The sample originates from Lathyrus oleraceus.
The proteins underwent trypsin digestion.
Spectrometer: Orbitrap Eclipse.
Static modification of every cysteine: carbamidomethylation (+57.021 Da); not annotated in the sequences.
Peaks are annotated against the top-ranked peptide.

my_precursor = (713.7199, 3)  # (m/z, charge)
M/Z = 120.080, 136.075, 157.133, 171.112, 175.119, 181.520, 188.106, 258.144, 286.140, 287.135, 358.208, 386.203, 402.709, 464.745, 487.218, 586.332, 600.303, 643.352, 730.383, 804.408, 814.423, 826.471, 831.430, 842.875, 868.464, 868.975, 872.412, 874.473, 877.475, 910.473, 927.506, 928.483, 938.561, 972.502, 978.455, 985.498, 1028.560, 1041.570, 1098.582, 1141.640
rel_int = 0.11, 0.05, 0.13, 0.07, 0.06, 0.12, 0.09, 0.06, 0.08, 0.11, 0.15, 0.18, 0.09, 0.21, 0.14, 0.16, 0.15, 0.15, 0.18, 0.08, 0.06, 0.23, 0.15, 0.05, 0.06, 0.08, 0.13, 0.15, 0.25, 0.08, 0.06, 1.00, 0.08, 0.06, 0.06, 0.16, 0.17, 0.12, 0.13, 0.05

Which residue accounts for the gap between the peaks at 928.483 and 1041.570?
The observed gap, 113.087, agrees with the residue mass of leucine or isoleucine (L/I), 113.084.

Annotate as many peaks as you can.
m/z 136.075: imm(Y)
m/z 175.119: y1
m/z 258.144: GVT internal
m/z 286.140: PTS internal
m/z 287.135: b4
m/z 358.208: a5
m/z 386.203: b5
m/z 464.745: y10++
m/z 487.218: PPYE internal
m/z 586.332: y6
m/z 600.303: PPYEL internal
m/z 643.352: y7
m/z 730.383: y8
m/z 831.430: y9
m/z 868.464: y17-H2O++
m/z 872.412: b9
m/z 877.475: y17++
m/z 910.473: y10-H2O
m/z 928.483: y10
m/z 985.498: b10
m/z 1041.570: y11
m/z 1098.582: b11

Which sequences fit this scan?
TGAGVPPYELLLPTSGPGVTGR, 0.99

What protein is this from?
Lipoxygenase (KIW84_071989, A0A9D4VJQ2, Pisum sativum), residues 904 to 925.

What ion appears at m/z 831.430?
m/z: 831.430 | Ion: y9 | Description: the last 9 residues (TSGPGVTGR), charge 1+

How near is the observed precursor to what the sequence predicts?
With a calculated m/z of 713.7197, the error comes to +0.3 ppm.

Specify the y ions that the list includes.
y1, y6, y7, y8, y9, y10, y11 and y17.